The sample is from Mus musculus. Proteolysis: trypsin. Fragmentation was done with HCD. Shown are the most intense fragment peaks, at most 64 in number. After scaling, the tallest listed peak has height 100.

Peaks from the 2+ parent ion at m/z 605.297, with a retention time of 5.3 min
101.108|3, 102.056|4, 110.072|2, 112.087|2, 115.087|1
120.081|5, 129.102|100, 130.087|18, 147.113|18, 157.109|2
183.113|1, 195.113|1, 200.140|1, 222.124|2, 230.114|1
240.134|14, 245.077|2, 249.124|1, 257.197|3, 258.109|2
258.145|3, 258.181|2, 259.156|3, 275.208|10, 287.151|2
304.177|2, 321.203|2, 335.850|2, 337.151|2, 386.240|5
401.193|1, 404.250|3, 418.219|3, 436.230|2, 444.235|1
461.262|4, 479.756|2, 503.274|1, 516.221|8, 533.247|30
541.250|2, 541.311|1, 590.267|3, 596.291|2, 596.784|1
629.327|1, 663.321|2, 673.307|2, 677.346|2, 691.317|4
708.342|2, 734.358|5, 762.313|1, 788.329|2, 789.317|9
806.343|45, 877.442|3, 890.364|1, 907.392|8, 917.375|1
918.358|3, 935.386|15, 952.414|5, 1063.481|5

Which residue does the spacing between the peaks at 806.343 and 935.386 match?
The step is 129.043; glutamate (E) has residue mass 129.043 and matches it.

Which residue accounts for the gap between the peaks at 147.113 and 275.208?
The separation is 128.095, consistent with lysine (K) at residue mass 128.095.

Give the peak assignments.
{"101.11": "immonium K", "102.06": "immonium E", "112.09": "immonium R-NH3", "120.08": "immonium F", "129.10": "y1-H2O", "130.09": "y1-NH3", "147.11": "y1", "240.13": "int. EK-H2O", "245.08": "int. DE", "257.20": "y2-H2O", "258.15": "int. EK", "258.18": "y2-NH3", "275.21": "y2", "287.15": "b2-NH3", "304.18": "b2", "386.24": "y3-H2O", "401.19": "b3-NH3", "404.25": "y3", "418.22": "b3", "516.22": "b4-NH3", "533.25": "b4", "590.27": "b5", "596.29": "parent-H2O++", "596.78": "parent-NH3++", "663.32": "a6", "673.31": "b6-H2O", "677.35": "y6", "691.32": "b6", "788.33": "b7-H2O", "789.32": "b7-NH3", "806.34": "b7", "907.39": "a8", "917.38": "b8-H2O", "918.36": "b8-NH3", "935.39": "b8", "1063.48": "b9"}

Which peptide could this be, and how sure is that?
- RFNDGTDEKK (confidence 99%)

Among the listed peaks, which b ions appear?
b2, b3, b4, b5, b6, b7, b8 and b9.

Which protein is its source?
ATP synthase F(1) complex subunit alpha, mitochondrial (Atp5f1a, Q03265), residues 231 to 240.

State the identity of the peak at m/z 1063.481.
The signal at m/z 1063.481 is annotated b9: the first 9 residues (RFNDGTDEK), charge 1+.

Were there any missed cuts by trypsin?
Number missed: 2, directly after R1 and K9.